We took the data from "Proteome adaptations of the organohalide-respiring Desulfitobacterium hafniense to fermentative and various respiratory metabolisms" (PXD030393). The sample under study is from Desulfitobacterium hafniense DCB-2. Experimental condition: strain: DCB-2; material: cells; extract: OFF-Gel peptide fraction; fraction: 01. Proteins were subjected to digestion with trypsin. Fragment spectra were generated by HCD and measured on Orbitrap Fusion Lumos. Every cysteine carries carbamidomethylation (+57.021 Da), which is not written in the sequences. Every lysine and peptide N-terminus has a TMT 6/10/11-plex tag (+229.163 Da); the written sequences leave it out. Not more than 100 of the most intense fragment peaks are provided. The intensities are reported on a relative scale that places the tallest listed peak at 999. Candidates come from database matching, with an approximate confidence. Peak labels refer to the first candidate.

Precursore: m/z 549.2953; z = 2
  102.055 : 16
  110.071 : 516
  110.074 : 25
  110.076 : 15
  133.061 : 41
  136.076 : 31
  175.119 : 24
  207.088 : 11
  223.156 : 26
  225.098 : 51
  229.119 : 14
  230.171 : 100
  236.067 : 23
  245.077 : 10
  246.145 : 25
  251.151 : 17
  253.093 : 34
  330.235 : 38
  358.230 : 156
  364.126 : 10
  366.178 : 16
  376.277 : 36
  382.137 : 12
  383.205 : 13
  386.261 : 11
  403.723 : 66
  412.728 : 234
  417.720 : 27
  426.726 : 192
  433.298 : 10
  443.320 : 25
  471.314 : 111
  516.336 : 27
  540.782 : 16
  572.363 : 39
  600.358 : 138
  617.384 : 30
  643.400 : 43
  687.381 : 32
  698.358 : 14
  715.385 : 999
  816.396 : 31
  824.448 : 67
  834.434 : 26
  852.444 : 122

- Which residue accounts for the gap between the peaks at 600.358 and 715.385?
  It works out to 115.027, which fits aspartate (D) (residue mass 115.027).

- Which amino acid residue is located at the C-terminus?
  N = asparagine.

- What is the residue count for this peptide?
  The peptide has 7 residues.

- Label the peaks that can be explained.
  133.06 [y1 +N] | 246.15 [y2 +I] | 383.21 [y3 +H] | 358.23 [b1 +Q] | 471.31 [b2 +I] | 600.36 [b3 +E] | 715.39 [b4 +D] | 852.44 [b5 +H] | 426.73 [b5^2] | 229.12 [y2-NH3] | 366.18 [y3-NH3] | 698.36 [b4-NH3] | 834.43 [b5-H2O] | 417.72 [b5-H2O^2] | 330.24 [a1] | 443.32 [a2] | 572.36 [a3] | 824.45 [a5] | 540.78 [p-NH3^2] | 223.16 [internal HI-CO] | 225.10 [internal DH-CO] | 245.08 [internal ED] | 251.15 [internal HI] | 253.09 [internal DH] | 364.13 [internal EDH-H2O] | 382.14 [internal EDH] | 102.06 [imm. E] | 110.07 [imm. H] | 230.17 [tag ion]

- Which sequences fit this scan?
  QIEDHIN (confident, 99%)

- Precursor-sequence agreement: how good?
  With a calculated m/z of 549.2931, the error comes to +4.1 ppm.

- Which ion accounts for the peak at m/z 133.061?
  Ion: y1. m/z: 133.061. Corresponds to the last residue (N), charge 1+.

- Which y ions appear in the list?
  y1, y2 and y3.

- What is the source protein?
  Methyl-accepting chemotaxis sensory transducer (Dhaf_4362, B8FVG5), residues 203 to 209.